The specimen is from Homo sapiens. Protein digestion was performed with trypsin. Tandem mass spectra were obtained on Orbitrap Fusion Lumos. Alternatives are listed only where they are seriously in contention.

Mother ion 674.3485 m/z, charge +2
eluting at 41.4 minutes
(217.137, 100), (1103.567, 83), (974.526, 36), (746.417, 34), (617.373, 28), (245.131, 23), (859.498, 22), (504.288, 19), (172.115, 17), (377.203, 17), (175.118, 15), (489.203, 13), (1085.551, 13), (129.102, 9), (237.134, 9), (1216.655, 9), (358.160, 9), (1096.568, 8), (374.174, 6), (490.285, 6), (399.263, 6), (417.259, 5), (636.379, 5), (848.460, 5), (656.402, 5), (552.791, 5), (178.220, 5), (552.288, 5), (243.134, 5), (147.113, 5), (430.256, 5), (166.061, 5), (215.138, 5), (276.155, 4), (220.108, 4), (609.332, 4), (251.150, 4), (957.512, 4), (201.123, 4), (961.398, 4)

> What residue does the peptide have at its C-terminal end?
Arginine (R)

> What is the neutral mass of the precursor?
It comes to 1346.682 Da, via (m/z − 1.00728) × 2.

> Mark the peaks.
- a2, 217.137
- y9, 1103.567
- y8, 974.526
- y6, 746.417
- y5, 617.373
- b2, 245.131
- y7, 859.498
- y4, 504.288
- y1, 175.118
- b4, 489.203
- y9-H2O, 1085.551
- y10, 1216.655
- int IED, 358.160
- b3, 374.174
- y3, 417.259
- y9^2 isotope, 552.791
- y9^2, 552.288
- int IE, 243.134
- y7^2, 430.256
- int IE-CO, 215.138
- int LS, 201.123

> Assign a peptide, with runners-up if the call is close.
MIEDLELSNKR, 99%

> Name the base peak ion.
Peak at m/z 217.137, assigned a2: the first 2 residues (MI), charge 1+, minus CO.

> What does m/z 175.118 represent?
m/z 175.118 represents y1, namely the last residue (R), charge 1+.

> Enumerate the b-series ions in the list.
b2, b3 and b4.